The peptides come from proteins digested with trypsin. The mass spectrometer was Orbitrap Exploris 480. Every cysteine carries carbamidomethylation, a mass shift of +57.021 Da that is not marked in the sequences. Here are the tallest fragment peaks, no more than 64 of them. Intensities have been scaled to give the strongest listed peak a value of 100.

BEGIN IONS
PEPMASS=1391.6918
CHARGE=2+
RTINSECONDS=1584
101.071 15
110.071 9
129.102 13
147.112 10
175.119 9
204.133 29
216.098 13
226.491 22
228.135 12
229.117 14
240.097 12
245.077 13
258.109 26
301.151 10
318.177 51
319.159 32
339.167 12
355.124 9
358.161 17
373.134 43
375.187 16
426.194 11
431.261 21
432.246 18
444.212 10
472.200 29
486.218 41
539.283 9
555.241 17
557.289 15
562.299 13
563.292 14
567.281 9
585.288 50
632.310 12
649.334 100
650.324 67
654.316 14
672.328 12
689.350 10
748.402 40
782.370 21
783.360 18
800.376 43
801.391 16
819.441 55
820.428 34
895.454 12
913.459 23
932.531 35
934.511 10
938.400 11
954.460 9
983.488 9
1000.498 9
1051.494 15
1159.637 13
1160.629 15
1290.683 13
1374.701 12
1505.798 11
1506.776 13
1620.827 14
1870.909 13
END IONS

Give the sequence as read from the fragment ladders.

A precursor at m/z 1391.6918 with charge 2+ means a neutral mass of 2781.369 Da.

y series | from C-terminus | start H2O + H+ (19.018):
y1 147.112: +128.094 = K
y2 204.133: +57.021 = G
y3 318.177: +114.044 = N
y4 431.261: +113.084 = L/I
y5 562.299: +131.038 = M
y6 649.334: +87.035 = S
y7 748.402: +99.068 = V
y8 819.441: +71.039 = A
y9 932.531: +113.090 = L/I
y 1290.683: +358.152 = a gap (residues unknown)
Last y -> MH+ (whole peptide): 1491.69 = a gap (residues unknown)

Reading the b ions from the N-terminus, with a proton (1.007) as the start:
b2 229.117: +228.110 = maybe D + L/I, or E + V, or M + P; order not shown
b3 358.161: +129.044 = E
b4 486.218: +128.057 = Q
b5 585.288: +99.070 = V
b6 672.328: +87.040 = S
b7 800.376: +128.048 = Q
b8 913.459: +113.083 = L/I
b9 1000.498: +87.039 = S

Joining the ladders at b 1000.498 and y 1290.683: 492.20 = a gap (residues unknown)

The steps fix {228.110}EQVSQLS{492.20}{358.152}LAVSMLNGK, where a mass stands for residues that they leave open. L = Leu or Ile.

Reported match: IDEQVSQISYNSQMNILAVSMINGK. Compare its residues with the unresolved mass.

228.110 Da is ID, whose residues add up to 228.111.
492.20 Da is YNSQ, whose residues add up to 492.197.
358.152 Da is MNI, whose residues add up to 358.167.
The peptide's calculated mass is 2781.368 Da.

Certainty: very strong, 99%
Labelled peaks:
147.112	y1
204.133	y2
318.177	y3
431.261	y4
562.299	y5
649.334	y6
748.402	y7
819.441	y8
932.531	y9
1159.637	y11
1290.683	y12
1505.798	y14
229.117	b2
358.161	b3
486.218	b4
585.288	b5
672.328	b6
800.376	b7
913.459	b8
1000.498	b9
129.102	y1-H2O
301.151	y3-NH3
632.310	y6-NH3
983.488	y18-NH3(2+)
567.281	b5-H2O
654.316	b6-H2O
782.370	b7-H2O
783.360	b7-NH3
895.454	b8-H2O
557.289	a5
216.098	internal SQ
228.135	internal QV
240.097	internal EQ-H2O
245.077	internal DE
258.109	internal EQ
355.124	internal DEQ-H2O
373.134	internal DEQ
444.212	internal EQVS
472.200	internal DEQV
101.071	immonium Q